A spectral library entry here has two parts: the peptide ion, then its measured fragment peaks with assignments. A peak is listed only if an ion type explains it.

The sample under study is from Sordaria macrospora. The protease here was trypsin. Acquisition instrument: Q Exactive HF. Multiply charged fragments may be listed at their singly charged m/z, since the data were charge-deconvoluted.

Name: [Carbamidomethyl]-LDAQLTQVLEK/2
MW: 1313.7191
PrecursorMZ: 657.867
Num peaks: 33
101.072 4 immonium Q
129.103 9 y1-H2O+
130.087 5 y1-NH3+
143.118 100 a1+
147.113 12 y1+
171.113 5 b1+
185.165 17 int VL-CO
197.129 3 int LT-H2O
200.103 4 int AQ
213.160 4 int VL
215.140 3 int LT
228.135 4 int QV
230.114 3 int TQ
258.146 22 a2+
276.159 4 y2+
286.140 46 b2+
315.131 4 int DAQ
329.183 7 a3+
343.202 3 int QLT
357.176 15 b3+
389.241 12 y3+
442.269 15 int LTQV
485.237 7 b4+
488.309 8 y4+
598.320 3 b5+
599.341 3 y5-NH3+
616.367 4 y5+
717.419 20 y6+
830.502 18 y7+
941.533 6 y8-NH3+
958.563 9 y8+
1029.597 18 y9+
1144.624 15 y10+
Estimated confidence: 85%

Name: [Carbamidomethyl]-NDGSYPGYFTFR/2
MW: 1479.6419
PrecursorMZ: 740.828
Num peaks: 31
120.081 8 immonium F
127.051 13 int GS-H2O
136.076 20 immonium Y
144.077 8 a1+
145.061 2 int GS
155.082 2 int PG
172.072 5 b1+
175.120 6 y1+
259.105 6 a2+
270.072 8 b2-NH3+
283.144 8 int YF-CO
287.099 25 b2+
311.138 2 int YF
318.146 3 int YPG
322.187 2 y2+
327.094 7 b3-NH3+
344.121 5 b3+
413.142 17 b4-H2O+
414.127 5 b4-NH3+
423.234 3 y3+
431.152 7 b4+
465.212 2 int PGYF
570.304 7 y4+
733.369 6 y5+
790.389 8 y6+
870.424 3 y7-NH3+
887.443 100 y7+
1050.505 16 y8+
1137.540 5 y9+
1194.559 24 y10+
1309.582 4 y11+
Estimated confidence: 85%